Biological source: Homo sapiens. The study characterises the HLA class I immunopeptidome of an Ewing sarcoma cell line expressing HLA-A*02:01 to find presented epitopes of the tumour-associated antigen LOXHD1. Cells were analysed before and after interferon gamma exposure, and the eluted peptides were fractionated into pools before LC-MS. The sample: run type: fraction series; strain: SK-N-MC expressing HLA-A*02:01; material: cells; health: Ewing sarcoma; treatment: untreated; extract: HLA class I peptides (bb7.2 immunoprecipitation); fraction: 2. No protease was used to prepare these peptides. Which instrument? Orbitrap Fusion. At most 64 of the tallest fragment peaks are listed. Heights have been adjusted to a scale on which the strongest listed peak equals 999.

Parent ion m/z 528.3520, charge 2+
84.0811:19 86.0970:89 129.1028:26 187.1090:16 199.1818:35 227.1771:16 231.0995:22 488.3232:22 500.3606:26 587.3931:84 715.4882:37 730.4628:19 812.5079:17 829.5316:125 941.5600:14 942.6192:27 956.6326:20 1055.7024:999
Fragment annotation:
- immonium K-17, 84.08
- immonium L/I, 86.10
- a2, 199.18
- b2, 227.18
- y4, 500.36
- y5, 587.39
- y6, 715.49
- y7-17, 812.51
- y7, 829.53
- y8, 942.62
- prec, 1055.70
Possible identities:
* LLNKSIIRV | 0.98
Formula: C48H90N14O12 | Precursor mass error: +3.0 ppm | Cleavages seen: 5 of 8 | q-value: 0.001 | Taxon: Homo sapiens | Observed mass: 1054.689 Da